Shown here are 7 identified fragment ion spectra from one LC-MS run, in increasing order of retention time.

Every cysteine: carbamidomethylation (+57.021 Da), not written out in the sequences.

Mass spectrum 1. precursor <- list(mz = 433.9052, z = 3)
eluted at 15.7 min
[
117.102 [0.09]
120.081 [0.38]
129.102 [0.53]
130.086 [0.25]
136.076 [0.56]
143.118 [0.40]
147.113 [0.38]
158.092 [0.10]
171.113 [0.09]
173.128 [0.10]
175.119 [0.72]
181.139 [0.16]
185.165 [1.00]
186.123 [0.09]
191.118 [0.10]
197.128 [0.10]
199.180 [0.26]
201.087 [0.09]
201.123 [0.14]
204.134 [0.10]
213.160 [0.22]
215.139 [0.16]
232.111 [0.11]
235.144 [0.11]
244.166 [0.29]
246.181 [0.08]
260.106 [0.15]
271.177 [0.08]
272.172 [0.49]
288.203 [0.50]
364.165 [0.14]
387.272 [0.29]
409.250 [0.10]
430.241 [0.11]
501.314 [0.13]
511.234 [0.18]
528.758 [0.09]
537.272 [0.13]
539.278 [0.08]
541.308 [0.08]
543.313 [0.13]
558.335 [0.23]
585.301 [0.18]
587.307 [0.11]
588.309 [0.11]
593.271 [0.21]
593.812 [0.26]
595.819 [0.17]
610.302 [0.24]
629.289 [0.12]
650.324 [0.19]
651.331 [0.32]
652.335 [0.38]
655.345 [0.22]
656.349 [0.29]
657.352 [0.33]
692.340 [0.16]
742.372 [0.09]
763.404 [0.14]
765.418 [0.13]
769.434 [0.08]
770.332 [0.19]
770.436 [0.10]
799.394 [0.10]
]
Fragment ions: 158.092 (y(1)-NH3) | 175.119 (y(1)) | 199.180 (a(2)) | 271.177 (y(2)-NH3) | 288.203 (y(2)) | 387.272 (y(3)) | 501.314 (y(4)) | 528.758 (y(9)-NH3^2) | 537.272 (y(9)^2) | 541.308 (y(5)-NH3) | 558.335 (y(5)) | 585.301 (y(10)-NH3^2) | 593.812 (y(10)^2) | 742.372 (b(6)) | 799.394 (b(7))
Putative IDs:
#1 IIRDEDGNVLR [0.99]
Formula: C54H94N18O19
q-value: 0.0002

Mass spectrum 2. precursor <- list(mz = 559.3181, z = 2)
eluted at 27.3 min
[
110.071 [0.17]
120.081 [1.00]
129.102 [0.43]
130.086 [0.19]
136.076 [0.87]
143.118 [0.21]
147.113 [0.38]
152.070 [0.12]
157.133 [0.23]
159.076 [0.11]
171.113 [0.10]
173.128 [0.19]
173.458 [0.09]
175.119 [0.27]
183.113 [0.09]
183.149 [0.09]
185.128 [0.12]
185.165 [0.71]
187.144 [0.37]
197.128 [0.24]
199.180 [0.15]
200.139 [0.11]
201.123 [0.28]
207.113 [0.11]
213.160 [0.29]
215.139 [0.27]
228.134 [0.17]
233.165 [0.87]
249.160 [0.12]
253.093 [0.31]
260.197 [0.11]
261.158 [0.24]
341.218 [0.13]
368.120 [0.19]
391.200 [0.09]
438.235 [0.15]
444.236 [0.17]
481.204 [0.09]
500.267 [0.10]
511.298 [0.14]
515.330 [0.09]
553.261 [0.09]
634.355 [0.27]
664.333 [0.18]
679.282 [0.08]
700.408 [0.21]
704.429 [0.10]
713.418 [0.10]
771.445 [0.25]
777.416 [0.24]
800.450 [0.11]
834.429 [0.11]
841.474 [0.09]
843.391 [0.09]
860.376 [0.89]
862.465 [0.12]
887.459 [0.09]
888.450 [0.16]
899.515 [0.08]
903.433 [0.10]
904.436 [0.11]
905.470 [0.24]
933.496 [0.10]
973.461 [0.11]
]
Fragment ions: 129.102 (y(1)-H2O) | 130.086 (y(1)-NH3) | 147.113 (y(1)) | 185.165 (a(2)) | 213.160 (b(2)) | 260.197 (y(2)) | 341.218 (b(3)) | 444.236 (y(7)-H2O^2) | 664.333 (y(5)) | 713.418 (y(6)-CH4SO) | 777.416 (y(6)) | 841.474 (y(7)-CH4SO) | 887.459 (y(7)-H2O) | 888.450 (y(7)-NH3) | 905.470 (y(7))
Putative IDs:
#1 IVQIEQM[Oxidation]LK [0.99]
Formula: C49H88N12O15S
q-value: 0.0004
Another precursor seems to contribute: DHDIPVFGSK [z=2] - 253.093 (b(2)) | 368.120 (b(3)) | 438.235 (y(4)) | 481.204 (b(4)) | 634.355 (y(6)) | 862.465 (y(8))

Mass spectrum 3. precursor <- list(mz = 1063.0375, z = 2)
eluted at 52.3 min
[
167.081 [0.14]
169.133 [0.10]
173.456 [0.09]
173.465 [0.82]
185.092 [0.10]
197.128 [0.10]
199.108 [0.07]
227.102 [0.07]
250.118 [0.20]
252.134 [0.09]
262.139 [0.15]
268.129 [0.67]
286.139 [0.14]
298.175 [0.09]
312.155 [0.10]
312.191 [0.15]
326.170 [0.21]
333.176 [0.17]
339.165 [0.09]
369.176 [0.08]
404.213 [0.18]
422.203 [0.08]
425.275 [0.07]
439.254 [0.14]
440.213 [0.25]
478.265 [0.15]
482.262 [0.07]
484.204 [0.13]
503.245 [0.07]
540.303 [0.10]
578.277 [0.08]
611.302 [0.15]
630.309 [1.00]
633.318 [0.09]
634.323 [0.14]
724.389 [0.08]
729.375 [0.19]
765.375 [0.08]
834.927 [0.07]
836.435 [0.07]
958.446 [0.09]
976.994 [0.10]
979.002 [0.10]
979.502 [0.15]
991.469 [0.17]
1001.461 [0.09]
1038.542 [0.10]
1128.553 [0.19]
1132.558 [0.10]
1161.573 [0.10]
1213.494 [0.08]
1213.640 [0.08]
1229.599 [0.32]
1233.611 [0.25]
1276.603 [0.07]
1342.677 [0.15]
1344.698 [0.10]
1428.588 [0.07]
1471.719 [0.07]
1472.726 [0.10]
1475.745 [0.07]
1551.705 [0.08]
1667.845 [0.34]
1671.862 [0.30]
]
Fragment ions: 252.134 (b(3)-H2O) | 262.139 (y(2)) | 268.129 (internal-TPS-H2O) | 286.139 (internal-TPS) | 298.175 (internal-TPV) | 312.155 (internal-DVP) | 326.170 (internal-PVE) | 333.176 (y(3)) | 339.165 (b(4)-H2O) | 369.176 (internal-PEAA) | 404.213 (y(4)) | 439.254 (internal-PVEI) | 440.213 (b(5)-H2O) | 482.262 (internal-PSTPV) | 484.204 (internal-PEAAD) | 540.303 (internal-PVEIT) | 611.302 (internal-PSTPVE) | 630.309 (y(6)) | 729.375 (y(7)) | 765.375 (b(8)-H2O) | 958.446 (y(9)) | 976.994 (y(19)^2) | 979.502 (b(10)-H2O) | 1128.553 (y(11)) | 1229.599 (y(12)) | 1342.677 (y(13)) | 1471.719 (y(14)) | 1472.726 (y(14)+i) | 1667.845 (y(16))
Putative IDs:
#1 ATPSTPVEITGLNDVPEAADK [0.99]
Formula: C91H149N23O35
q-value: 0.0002

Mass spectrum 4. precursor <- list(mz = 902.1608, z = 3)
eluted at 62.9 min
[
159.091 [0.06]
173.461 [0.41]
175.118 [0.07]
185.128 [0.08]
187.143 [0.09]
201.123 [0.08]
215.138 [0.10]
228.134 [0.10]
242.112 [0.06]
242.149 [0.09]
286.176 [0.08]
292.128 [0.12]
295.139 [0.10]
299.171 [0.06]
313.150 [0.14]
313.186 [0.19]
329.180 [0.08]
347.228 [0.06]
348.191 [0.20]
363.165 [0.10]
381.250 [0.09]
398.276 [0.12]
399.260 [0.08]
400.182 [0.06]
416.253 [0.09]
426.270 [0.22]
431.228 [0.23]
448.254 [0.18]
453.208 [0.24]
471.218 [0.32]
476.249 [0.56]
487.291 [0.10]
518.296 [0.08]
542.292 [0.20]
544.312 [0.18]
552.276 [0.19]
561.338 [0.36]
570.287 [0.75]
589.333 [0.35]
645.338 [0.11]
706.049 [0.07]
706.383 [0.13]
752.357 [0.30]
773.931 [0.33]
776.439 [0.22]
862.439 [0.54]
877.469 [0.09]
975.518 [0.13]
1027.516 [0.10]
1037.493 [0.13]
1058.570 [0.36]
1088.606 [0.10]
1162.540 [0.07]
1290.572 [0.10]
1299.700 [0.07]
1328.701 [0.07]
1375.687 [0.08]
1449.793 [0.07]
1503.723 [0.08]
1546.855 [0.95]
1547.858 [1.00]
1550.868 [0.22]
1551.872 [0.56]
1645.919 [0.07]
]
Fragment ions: 185.128 (b(2)) | 215.138 (y(4)-NH3^2) | 242.112 (internal-PGS) | 242.149 (internal-AGL) | 292.128 (internal-YAG) | 313.150 (internal-PGSA) | 329.180 (internal-ASAV) | 347.228 (y(3)) | 348.191 (b(3)) | 400.182 (internal-PGSAS) | 448.254 (a(5)) | 471.218 (internal-PGSASA) | 476.249 (b(5)) | 561.338 (a(6)) | 589.333 (b(6)) | 773.931 (y(15)^2) | 1027.516 (y(10)) | 1058.570 (y(22)^2) | 1449.793 (y(14)) | 1546.855 (y(15)) | 1547.858 (y(15)+i) | 1645.919 (y(16))
Putative IDs:
#1 ALYAGLPGSASAVPPIVLGHENSGVVTK [0.90]
Formula: C122H198N32O37
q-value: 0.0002

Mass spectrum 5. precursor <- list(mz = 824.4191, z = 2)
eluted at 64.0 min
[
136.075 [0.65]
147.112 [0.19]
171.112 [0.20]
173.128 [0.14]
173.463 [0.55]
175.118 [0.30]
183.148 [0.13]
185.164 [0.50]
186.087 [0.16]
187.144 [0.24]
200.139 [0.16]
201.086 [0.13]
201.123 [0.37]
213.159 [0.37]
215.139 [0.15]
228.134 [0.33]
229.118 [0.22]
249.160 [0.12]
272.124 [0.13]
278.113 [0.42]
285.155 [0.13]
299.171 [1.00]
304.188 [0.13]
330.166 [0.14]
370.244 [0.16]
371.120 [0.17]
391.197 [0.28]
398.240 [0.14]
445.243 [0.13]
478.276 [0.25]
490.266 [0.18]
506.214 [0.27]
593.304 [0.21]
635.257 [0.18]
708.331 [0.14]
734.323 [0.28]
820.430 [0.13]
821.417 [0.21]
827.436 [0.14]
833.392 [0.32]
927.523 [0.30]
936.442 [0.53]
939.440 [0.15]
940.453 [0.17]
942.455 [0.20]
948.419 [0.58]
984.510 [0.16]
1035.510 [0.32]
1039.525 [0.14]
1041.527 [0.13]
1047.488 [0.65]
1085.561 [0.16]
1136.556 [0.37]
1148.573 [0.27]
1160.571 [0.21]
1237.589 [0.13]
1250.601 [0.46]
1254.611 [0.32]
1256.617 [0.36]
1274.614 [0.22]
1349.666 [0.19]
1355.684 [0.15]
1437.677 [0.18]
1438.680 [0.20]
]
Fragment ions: 171.112 (b(2)) | 175.118 (y(1)) | 285.155 (internal-GQV) | 299.171 (b(3)) | 370.244 (a(4)) | 398.240 (b(4)) | 478.276 (y(4)) | 593.304 (y(5)) | 708.331 (y(6)) | 821.417 (y(7)) | 936.442 (y(8)) | 1035.510 (y(9)) | 1136.556 (y(10)) | 1250.601 (y(11)) | 1349.666 (y(12))
Putative IDs:
#1 IGQVNTVDLDDVFGR [0.99]
Formula: C71H114N20O25
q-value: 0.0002

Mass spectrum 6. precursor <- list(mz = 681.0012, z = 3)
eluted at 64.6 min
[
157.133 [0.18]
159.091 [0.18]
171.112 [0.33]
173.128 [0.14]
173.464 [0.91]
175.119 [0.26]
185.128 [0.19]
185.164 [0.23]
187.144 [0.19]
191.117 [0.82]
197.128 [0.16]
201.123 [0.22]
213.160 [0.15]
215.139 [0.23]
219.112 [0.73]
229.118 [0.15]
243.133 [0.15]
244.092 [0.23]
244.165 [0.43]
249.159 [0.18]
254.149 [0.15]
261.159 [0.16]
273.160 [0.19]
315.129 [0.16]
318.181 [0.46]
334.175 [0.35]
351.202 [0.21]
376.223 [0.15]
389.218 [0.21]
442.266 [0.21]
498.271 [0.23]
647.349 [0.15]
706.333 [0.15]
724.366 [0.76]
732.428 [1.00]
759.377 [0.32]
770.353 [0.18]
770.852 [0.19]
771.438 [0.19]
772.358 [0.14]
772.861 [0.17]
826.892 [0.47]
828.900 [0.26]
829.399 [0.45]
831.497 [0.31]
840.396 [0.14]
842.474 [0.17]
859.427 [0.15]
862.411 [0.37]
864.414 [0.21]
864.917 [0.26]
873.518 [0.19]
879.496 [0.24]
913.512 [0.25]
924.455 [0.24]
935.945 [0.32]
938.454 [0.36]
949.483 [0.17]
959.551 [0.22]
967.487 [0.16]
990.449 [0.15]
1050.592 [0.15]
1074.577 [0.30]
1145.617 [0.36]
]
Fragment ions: 171.112 (b(2)) | 315.129 (internal-ENA) | 318.181 (b(3)) | 334.175 (y(3)-NH3) | 351.202 (y(3)) | 389.218 (b(4)) | 498.271 (y(4)) | 724.366 (y(6)) | 770.353 (y(13)^2) | 770.852 (y(13)^2+i) | 826.892 (y(14)^2) | 862.411 (y(15)^2) | 935.945 (y(16)^2) | 949.483 (y(8)-H2O) | 967.487 (y(8))
Putative IDs:
#1 GIFALEENAEKDPEFGFK [0.90]
Formula: C94H137N21O30
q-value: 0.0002

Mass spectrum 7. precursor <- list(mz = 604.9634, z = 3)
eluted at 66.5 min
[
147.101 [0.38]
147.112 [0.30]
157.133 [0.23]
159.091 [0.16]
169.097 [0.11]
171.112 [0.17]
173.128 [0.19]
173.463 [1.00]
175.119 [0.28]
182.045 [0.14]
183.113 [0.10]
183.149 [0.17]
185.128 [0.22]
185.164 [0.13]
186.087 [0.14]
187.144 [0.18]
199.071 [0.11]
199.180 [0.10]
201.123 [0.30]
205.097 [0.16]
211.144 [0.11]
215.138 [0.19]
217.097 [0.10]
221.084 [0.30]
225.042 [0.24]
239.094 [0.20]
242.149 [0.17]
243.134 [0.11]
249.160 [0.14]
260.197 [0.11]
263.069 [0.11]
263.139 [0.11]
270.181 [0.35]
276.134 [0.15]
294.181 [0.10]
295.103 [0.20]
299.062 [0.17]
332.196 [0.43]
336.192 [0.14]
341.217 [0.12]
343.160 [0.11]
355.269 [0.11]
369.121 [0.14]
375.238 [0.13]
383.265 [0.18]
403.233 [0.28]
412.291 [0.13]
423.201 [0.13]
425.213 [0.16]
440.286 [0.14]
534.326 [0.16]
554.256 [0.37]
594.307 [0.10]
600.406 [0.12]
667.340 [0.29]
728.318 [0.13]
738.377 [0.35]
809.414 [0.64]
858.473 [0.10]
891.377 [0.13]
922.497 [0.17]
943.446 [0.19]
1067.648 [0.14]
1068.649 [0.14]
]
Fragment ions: 175.119 (y(1)) | 186.087 (b(2)) | 343.160 (internal-EAAA) | 425.213 (y(3)) | 554.256 (y(4)) | 667.340 (y(5)) | 728.318 (b(8)) | 738.377 (y(6)) | 809.414 (y(7)) | 891.377 (b(9)) | 922.497 (y(8))
Putative IDs:
#1 ANEAAAEAYIAALEYSR [0.99]
Formula: C79H121N21O28
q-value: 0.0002

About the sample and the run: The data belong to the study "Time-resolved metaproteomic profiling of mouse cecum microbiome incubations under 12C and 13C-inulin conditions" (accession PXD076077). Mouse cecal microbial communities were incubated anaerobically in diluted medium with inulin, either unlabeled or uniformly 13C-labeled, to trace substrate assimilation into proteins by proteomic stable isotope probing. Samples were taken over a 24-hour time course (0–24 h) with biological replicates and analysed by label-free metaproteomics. Digest: trypsin. Tandem mass spectra were obtained on Orbitrap Fusion by means of HCD fragmentation.